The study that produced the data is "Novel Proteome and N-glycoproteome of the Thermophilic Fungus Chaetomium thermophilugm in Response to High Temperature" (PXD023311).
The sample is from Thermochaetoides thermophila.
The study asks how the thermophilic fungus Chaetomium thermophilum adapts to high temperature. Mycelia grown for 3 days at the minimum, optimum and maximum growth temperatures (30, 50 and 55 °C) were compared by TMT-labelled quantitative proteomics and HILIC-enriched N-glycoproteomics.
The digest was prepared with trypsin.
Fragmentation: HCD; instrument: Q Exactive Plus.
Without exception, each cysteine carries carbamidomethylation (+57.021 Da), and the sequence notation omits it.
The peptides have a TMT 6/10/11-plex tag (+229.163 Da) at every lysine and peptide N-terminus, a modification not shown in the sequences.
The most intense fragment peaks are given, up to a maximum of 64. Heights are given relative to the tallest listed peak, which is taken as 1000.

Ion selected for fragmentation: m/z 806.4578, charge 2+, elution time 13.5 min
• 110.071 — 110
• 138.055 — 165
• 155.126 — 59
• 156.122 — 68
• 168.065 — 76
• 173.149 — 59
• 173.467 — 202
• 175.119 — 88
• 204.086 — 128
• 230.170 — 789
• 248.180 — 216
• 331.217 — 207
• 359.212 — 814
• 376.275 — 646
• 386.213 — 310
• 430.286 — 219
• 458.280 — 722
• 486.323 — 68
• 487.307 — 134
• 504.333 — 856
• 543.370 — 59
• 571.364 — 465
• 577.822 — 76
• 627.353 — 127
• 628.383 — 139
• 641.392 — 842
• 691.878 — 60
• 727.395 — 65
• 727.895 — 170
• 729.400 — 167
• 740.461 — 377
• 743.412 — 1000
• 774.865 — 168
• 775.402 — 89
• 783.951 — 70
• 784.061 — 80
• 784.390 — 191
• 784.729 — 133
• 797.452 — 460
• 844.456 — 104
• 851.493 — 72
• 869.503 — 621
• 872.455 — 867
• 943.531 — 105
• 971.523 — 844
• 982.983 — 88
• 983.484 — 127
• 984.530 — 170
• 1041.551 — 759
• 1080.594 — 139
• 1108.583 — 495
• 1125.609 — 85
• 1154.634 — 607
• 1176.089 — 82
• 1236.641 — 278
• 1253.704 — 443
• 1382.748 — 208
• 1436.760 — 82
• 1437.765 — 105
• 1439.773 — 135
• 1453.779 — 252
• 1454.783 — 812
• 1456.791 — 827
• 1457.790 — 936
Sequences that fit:
1) EVLGDEVHQK - 99%
Formula: C65[13C]8H120N16[15N]2O22
Theoretical neutral mass: 1610.9034 Da
Precursor error: -1.4 ppm
Share of listed intensity explained: 68%
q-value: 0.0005
Source protein: Alanine--tRNA ligase (ALA1, G0SF58)
Location: 757-766
Organism: Chaetomium thermophilum
Order not fixed by the main ion series: none
Marked peaks: 110.071 is imm H, 230.170 is intact tag, 331.217 is a1, 359.212 is b1, 376.275 is y1, 430.286 is a2, 458.280 is b2, 486.323 is y2-H2O, 487.307 is y2-NH3, 504.333 is y2, 543.370 is a3, 571.364 is b3, 577.822 is y8^2, 627.353 is y9^2, 628.383 is b4, 641.392 is y3, 740.461 is y4, 743.412 is b5, 797.452 is p-H2O^2, 844.456 is a6, 851.493 is y5-H2O, 869.503 is y5, 872.455 is b6, 943.531 is a7, 971.523 is b7, 984.530 is y6, 1041.551 is y7, 1108.583 is b8, 1154.634 is y8, 1236.641 is b9, 1253.704 is y9